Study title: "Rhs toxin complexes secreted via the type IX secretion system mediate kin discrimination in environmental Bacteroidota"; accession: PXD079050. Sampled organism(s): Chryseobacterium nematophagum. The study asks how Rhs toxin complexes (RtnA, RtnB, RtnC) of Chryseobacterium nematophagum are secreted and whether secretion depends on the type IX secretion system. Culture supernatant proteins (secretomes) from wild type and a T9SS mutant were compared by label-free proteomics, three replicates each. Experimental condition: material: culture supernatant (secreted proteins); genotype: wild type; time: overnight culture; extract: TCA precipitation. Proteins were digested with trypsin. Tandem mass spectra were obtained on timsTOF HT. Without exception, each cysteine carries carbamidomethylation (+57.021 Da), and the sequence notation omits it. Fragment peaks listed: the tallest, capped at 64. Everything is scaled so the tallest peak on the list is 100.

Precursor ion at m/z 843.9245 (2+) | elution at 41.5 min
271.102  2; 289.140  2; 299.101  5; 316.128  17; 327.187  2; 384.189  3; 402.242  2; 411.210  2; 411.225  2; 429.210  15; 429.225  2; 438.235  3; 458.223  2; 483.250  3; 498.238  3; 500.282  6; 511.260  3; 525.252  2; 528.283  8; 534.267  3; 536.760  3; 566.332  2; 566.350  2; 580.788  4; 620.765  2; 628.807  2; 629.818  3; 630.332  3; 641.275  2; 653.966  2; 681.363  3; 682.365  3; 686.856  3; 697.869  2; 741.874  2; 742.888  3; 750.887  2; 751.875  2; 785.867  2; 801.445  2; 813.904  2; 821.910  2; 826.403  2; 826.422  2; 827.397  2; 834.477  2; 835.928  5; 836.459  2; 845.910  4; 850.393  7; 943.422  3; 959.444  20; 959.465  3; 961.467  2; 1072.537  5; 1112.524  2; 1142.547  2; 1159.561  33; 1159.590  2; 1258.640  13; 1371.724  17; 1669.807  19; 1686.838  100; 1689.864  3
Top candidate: WEIVSIDYDKQYK (0.99)
Modified residues: none; Molecular formula: C79H115N17O24; Precursor mass error: +2.6 ppm; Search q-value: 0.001; Organism: Chryseobacterium nematophagum; Precursor neutral mass: 1685.834 Da; Peptide ends: one end was not made by the enzyme; Order not fixed by the main ion series: D7-Y8, Q11-K13
Annotation: [(1686.838, "parent"), (1159.561, "y(9)"), (959.444, "y(7)"), (1371.724, "y(11)"), (316.128, "b(2)"), (429.210, "b(3)"), (1258.640, "y(10)"), (528.283, "b(4)"), (1072.537, "y(8)"), (629.818, "y(10)++"), (438.235, "y(3)"), (536.760, "y(8)++"), (681.363, "y(5)"), (566.332, "y(4)"), (1142.547, "y(9)-NH3"), (827.397, "y(6)-NH3"), (826.403, "y(6)-H2O"), (750.887, "y(12)++"), (741.874, "y(12)-H2O++"), (411.210, "b(3)-H2O")]